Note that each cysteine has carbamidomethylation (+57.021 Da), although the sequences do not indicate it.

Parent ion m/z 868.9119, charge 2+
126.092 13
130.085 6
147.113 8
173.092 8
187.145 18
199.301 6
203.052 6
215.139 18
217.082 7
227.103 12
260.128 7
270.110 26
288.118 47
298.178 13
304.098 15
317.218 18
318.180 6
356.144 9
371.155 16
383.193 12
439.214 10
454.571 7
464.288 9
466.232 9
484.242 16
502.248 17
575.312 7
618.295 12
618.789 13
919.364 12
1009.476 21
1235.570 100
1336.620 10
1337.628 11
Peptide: ADTLTPEECQQFK[+42.0106]K
Conf.: high
Monoisotopic mass: 1735.8087 Da; Precursor mass error: +0.3 ppm; Share of listed intensity explained: 78%; Source protein: Septin-7 (SEPTIN7, Q16181); Protein positions: 196-209; Species: Homo sapiens; Precursor neutral mass: 1735.809 Da; Residues the ladder does not order: A1-T3, P6-E7, E8-Q11
Marked peaks:
imm K(ac)-17	126.092
y1-17	130.085
y1	147.113
int TL-28	187.145
int TL	215.139
int DT	217.082
int PE	227.103
a3	260.128
b3-18	270.110
b3	288.118
y2	317.218
int FK[+42.0106]	318.180
int PEE	356.144
b4-18	383.193
y3	464.288
b5-18	484.242
b5	502.248
y4-17	575.312
y9^2	618.295
y7	1009.476
y9	1235.570
y10	1336.620
y10+i	1337.628

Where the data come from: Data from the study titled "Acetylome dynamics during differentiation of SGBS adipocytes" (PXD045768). The biological material was derived from Homo sapiens. Sample details: strain: SGBS; material: differentiating adipocytes (cells); treatment: adipogenic differentiation; extract: acetyl-lysine immunoaffinity enriched peptides. The peptides result from digestion with trypsin. Recorded on Q Exactive HF.